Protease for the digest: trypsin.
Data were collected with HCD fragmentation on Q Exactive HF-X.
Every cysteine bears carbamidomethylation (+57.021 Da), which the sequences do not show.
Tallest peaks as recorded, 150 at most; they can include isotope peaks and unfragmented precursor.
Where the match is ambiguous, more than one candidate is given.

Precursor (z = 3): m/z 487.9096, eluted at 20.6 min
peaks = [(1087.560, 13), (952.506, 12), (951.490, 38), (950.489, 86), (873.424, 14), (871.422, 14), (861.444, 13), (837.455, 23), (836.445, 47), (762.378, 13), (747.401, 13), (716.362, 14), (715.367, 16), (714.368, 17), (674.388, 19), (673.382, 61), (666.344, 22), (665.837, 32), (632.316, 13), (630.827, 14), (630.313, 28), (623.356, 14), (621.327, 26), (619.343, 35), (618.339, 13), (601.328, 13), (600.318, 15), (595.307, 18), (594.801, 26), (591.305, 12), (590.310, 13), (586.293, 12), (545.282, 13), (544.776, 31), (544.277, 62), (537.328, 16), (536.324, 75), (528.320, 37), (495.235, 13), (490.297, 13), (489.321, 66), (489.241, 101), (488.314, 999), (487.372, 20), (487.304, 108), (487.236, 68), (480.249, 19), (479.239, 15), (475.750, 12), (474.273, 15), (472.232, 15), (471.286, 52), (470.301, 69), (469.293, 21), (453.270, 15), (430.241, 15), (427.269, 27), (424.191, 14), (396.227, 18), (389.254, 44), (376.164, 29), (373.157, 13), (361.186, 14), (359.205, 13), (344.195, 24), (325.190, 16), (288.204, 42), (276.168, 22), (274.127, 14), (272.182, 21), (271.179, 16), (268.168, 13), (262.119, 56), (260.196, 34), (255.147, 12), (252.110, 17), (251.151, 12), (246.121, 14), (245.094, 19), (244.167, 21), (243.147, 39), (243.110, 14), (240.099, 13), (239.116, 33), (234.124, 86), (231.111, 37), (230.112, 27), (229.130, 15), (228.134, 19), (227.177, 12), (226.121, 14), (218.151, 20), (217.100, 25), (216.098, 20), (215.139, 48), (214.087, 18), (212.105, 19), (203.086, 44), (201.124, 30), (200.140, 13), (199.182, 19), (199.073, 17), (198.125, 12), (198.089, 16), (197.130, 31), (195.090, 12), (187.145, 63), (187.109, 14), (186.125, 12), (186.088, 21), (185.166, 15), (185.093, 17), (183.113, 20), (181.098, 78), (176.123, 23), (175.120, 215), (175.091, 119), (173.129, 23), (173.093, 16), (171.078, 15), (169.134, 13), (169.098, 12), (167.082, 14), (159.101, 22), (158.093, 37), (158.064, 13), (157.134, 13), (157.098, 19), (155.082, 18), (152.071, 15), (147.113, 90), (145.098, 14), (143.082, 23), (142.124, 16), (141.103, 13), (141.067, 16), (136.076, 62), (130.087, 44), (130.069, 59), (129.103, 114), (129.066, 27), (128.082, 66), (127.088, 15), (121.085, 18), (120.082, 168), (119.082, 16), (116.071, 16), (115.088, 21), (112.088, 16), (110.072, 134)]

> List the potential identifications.
MAATHNYHFLTR 99%

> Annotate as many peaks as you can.
110.072 Imm-H; 112.088 Imm-R-NH3; 120.082 Imm-F; 121.085 Imm-F M+1; 136.076 Imm-Y; 158.093 y1-NH3+; 175.091 a2+; 175.120 y1+; 176.123 y1+ M+1; 186.125 y3-H2O++; 203.086 b2+; 274.127 b3+; 276.168 y2+; 389.254 y3+; 475.750 y7++; 536.324 y4+; 537.328 y4+ M+1; 544.277 y8++; 544.776 y8++ M+1; 545.282 y8++ M+2; 586.293 y9-NH3++; 594.801 y9++; 595.307 y9++ M+1; 665.837 y11++; 666.344 y11++ M+1; 673.382 y5+; 674.388 y5+ M+1; 836.445 y6+; 837.455 y6+ M+1; 950.489 y7+; 951.490 y7+ M+1

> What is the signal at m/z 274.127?
m/z 274.127 is b3+: the first 3 residues (MAA), charge 1+.